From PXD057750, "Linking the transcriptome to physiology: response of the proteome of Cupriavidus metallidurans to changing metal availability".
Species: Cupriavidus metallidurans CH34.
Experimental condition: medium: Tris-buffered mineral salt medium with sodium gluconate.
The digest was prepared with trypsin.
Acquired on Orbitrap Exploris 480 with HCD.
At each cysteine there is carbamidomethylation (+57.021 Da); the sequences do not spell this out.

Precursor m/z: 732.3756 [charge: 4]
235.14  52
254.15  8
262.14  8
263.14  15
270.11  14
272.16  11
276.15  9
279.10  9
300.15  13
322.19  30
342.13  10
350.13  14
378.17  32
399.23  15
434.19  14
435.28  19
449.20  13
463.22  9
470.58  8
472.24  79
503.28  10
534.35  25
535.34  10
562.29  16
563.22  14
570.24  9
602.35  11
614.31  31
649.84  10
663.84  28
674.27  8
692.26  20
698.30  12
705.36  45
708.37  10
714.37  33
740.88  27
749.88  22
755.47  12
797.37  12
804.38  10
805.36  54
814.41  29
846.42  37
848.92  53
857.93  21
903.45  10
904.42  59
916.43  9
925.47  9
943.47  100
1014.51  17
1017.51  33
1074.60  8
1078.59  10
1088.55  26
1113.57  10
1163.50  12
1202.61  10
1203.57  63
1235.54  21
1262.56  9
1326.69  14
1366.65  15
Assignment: LAHIVPNHETDVTAESVVAPN[Deamidated]EVEQVK - 0.98
Formula: C127H204N34O45
Error: +0.4 ppm
Intensity explained: 51%
Taxon: Cupriavidus metallidurans
Fragment annotation:
y4+	503.28
y5+	602.35
y7+	846.42
y8+	943.47
y8++	472.24
y9+	1014.51
y10+	1113.57
b3+	322.19
b4+	435.28
b5+	534.35
b11++	614.31
b12+	1326.69
b12++	663.84
b13++	714.37
b14++	749.88
b15++	814.41
b16++	857.93
y8-H2O+	925.47
b13-H2O++	705.36
b14-H2O++	740.88
b16-H2O++	848.92
internal VTA-H2O	254.15
internal VTA	272.16
internal PN[Deamidated]E	342.13
internal PN[Deamidated]EVE	570.24
internal PN[Deamidated]EVEQ	698.30